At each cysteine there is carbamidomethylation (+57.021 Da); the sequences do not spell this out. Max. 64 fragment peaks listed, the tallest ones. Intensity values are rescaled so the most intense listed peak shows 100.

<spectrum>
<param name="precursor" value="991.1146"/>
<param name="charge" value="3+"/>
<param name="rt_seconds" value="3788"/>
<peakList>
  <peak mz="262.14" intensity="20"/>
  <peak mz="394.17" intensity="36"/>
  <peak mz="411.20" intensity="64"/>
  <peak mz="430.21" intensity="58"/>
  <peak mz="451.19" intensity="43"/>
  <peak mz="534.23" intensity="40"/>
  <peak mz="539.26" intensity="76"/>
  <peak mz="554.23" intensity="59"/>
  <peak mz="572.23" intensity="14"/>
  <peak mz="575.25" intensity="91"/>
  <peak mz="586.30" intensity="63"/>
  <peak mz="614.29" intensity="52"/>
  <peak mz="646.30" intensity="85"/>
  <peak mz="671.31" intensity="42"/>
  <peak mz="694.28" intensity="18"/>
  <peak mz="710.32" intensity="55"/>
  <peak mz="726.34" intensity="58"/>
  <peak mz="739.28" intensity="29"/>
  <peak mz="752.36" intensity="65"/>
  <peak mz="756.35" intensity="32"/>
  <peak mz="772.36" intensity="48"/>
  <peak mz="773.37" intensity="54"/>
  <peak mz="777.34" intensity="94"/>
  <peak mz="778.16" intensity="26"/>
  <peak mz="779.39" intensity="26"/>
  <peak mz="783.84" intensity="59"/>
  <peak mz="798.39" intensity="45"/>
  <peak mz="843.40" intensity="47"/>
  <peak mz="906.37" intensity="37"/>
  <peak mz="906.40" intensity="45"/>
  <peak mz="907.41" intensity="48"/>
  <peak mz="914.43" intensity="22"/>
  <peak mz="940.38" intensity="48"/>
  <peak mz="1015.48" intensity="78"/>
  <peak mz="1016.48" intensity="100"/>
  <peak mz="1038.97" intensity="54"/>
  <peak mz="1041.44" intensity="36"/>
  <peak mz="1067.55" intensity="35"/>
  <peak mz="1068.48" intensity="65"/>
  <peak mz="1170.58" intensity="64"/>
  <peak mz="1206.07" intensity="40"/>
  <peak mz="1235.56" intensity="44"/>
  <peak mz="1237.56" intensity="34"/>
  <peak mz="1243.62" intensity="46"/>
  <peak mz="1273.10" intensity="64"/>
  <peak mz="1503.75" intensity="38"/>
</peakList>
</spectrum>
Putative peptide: GNASVNAYYQADNTPVAGYTAATVYM(+15.99)DK (90%)
Modified residues: oxidation on M26 | Formula: C129H191N33O46S | Mass error: -4.1 ppm | Explained intensity: 38% | Backbone bonds with an ion: 12 of 27 | From protein: TonB-dependent Receptor Plug Domain (SAMN05444388_10978, A0A1M5S0F2) | Precursor neutral mass: 2970.322 Da | Residues whose order the peaks leave open: G1-A7, A11-A17, G18-Y19, Y25-M26, D27-K28
Assignments:
262.14	y2
411.20	b5-H2O
554.23	y4-H2O
572.23	y4
586.30	a7
614.29	b7
671.31	y5
772.36	y6
777.34	b8
779.39	y7-CH4SO
843.40	y7
914.43	y8
1015.48	y9
1016.48	y19^2
1068.48	b10
1206.07	y22-H2O^2
1235.56	y11

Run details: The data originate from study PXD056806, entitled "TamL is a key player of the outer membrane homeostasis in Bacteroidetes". Organism(s): Flavobacterium johnsoniae. The protein sample was treated with trypsin for digestion. Which instrument? timsTOF Pro.